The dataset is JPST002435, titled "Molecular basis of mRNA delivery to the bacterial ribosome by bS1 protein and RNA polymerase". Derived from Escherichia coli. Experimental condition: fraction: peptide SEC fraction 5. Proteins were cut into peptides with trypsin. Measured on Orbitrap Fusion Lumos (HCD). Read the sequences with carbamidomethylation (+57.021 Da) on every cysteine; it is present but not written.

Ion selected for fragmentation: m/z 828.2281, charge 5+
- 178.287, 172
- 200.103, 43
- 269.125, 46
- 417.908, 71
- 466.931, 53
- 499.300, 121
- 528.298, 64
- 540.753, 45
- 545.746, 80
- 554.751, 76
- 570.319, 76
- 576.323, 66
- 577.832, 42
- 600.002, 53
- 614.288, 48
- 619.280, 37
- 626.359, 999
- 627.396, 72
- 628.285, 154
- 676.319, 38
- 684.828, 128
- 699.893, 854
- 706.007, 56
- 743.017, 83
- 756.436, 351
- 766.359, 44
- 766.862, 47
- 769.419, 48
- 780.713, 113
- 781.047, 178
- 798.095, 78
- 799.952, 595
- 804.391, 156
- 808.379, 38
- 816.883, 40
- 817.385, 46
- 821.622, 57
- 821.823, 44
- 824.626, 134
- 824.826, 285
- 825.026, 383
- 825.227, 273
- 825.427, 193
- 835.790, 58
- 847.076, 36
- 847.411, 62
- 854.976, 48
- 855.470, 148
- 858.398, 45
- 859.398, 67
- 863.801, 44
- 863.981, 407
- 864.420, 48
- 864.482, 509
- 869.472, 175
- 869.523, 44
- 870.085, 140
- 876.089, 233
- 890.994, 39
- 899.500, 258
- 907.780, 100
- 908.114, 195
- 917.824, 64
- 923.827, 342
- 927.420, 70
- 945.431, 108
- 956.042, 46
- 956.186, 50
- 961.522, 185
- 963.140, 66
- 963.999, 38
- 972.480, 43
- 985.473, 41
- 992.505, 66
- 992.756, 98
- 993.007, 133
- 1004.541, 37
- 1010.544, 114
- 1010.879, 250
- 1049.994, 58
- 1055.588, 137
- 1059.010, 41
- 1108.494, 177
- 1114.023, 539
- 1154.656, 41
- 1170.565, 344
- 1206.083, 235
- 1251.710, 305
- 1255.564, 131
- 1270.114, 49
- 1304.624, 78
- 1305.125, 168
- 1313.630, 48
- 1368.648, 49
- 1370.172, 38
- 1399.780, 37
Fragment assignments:
ion	m/z
y4	499.300
y5	627.396
y6	756.436
y7	869.523
y9	1055.588
y9^2	528.298
y10	1154.656
y10^2	577.832
y11	1251.710
y11^2	626.359
y11^3	417.908
y12^2	699.893
y12^3	466.931
y14^2	799.952
y15^2	863.981
y15^3	576.323
y16^2	899.500
y16^3	600.002
y17^2	956.042
y21^3	798.095
y22^3	835.790
y23^3	869.472
y24^3	923.827
y25^3	961.522
y26^3	1010.544
b8	858.398
b9	945.431
b10	1108.494
b10^2	554.751
b11	1255.564
b11^2	628.285
b12	1368.648
b12^2	684.828
b13^2	766.359
b14^2	816.883
b17^2	985.473
b18^2	1049.994
b19^2	1114.023
b19^3	743.017
b20^2	1170.565
b20^3	780.713
b21^2	1206.083
b21^3	804.391
b22^2	1270.114
b22^3	847.076
b23^2	1313.630
b23^3	876.089
b24^2	1370.172
y15-H2O^2	854.976
y15-NH3^2	855.470
y16-NH3^2	890.994
b9-H2O	927.420
b10-H2O^2	545.746
b11-H2O^2	619.280
b12-NH3^2	676.319
b15-H2O^2	864.420
b23-H2O^2	1304.624
b23-NH3^2	1305.125
p-H2O^5	824.626
p-NH3^5	824.826
int. AQ	200.103
b13^2+i	766.862
b20^3+i	781.047
b14^2+i	817.385
p-NH3^5+i	825.026
p-NH3^5+2i	825.227
p-NH3^5+3i	825.427
b22^3+i	847.411
y15^2+i	864.482
y26^3+i	1010.879
Shortlist:
- GLDSNKDQSYFLYTLSHEQIAQSLFPVGELEKPQVR	99%
Elemental formula: C186H286N48O59; Bond coverage: 23 of 35; Protein: tRNA-specific 2-thiouridylase MnmA (mnmA, Q8X735); Position in protein: 144-179; Protein's organism: Escherichia coli; Observed mass: 4136.104 Da; Stretches of unproven order: G1-Q8, S16-H17, G28-E29, P33-R36